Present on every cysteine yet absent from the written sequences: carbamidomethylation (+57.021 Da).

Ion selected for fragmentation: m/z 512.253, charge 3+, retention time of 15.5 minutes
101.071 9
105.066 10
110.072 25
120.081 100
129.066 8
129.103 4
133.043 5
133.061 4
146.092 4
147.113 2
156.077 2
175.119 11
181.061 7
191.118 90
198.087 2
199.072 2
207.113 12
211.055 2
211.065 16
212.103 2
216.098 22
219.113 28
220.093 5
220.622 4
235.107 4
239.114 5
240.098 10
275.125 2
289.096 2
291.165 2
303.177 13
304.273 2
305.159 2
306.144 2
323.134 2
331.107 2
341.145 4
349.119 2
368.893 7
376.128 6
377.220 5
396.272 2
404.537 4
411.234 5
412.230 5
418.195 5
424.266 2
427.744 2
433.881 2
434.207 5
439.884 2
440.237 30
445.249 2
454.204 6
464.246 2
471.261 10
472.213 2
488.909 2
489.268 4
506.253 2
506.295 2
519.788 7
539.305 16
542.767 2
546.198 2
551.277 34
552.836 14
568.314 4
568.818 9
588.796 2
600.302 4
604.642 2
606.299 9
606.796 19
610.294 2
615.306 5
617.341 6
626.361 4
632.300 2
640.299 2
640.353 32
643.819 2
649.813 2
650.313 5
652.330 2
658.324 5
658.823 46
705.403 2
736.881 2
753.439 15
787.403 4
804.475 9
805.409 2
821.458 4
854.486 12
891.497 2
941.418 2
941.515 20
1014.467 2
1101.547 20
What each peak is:
y1 +R 175.119
y2 +Q 303.177
y3 +H 440.237
y3++ 220.622
y4 +V 539.305
y5 +T 640.353
y6 +L 753.439
y6++ 377.220
y7 +T 854.486
y7++ 427.744
y8 +S 941.515
y8++ 471.261
y9 +C 1101.547
y9++ 551.277
y10++ +Q 615.306
y11++ +S 658.823
b2 +AF 219.113
b3 +S 306.144
b4 +Q 434.207
y9-NH3++ 542.767
y10-H2O++ 606.299
y10-NH3++ 606.796
y11-H2O++ 649.813
y11-NH3++ 650.313
a2 191.118
parent-H2O+++ 506.253
int(SQ-H2O) 198.087
int(FS-CO) 207.113
int(SQ) 216.098
int(FS) 235.107
int(QC) 289.096
int(CST-H2O) 331.107
int(CST) 349.119
int(SQC) 376.128
imm(Q) 101.071
imm(H) 110.072
imm(F) 120.081
imm(C(cam)) 133.043
Proposed peptide: AFSQCSTLTVHQR
Estimated confidence: high, 99%
Intensity explained: 72%
Neutral mass: 1533.737 Da

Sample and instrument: The sample analysed here came from Homo sapiens. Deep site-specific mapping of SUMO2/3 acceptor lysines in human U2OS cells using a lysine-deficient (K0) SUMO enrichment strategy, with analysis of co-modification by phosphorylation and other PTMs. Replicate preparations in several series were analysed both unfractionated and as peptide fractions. Sample details: strain: U2OS; material: cells; method: Q Exactive HF; fraction: F5. The protein sample was treated with trypsin for digestion. The method of fragmentation was HCD.